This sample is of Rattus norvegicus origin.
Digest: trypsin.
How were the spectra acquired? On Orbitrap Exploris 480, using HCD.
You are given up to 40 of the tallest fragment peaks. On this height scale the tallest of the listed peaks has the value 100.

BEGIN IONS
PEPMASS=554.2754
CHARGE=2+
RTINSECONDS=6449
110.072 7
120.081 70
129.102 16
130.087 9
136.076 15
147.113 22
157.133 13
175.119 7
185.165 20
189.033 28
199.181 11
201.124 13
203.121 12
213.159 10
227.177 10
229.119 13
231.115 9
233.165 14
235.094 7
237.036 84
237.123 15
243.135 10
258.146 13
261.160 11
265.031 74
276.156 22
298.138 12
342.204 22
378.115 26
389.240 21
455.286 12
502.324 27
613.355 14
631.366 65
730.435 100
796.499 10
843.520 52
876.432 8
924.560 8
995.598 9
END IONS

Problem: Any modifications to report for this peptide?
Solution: Yes - methylthio (MMTS) blocking on C2.

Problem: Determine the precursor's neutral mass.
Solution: 1106.536 Da, found by subtracting 1.00728 from the m/z and multiplying the difference by 2.

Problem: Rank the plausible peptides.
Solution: DC[+45.9877]LVELLEK
ID confidence: very high, 99%

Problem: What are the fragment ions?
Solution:
129.102  y1-H2O
130.087  y1-NH3
147.113  y1
185.165  internal-LV-CO
199.181  internal-LL-CO
201.124  internal-VE-CO
213.159  internal-LV
227.177  internal-LL
229.119  internal-VE
237.036  a2
243.135  internal-EL
258.146  y2-H2O
265.031  b2
276.156  y2
342.204  internal-LVE
378.115  b3
389.240  y3
455.286  internal-LVEL
502.324  y4
613.355  y5-H2O
631.366  y5
730.435  y6
843.520  y7

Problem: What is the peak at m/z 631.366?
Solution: The signal at m/z 631.366 corresponds to y5, namely the last 5 residues (ELLEK), charge 1+.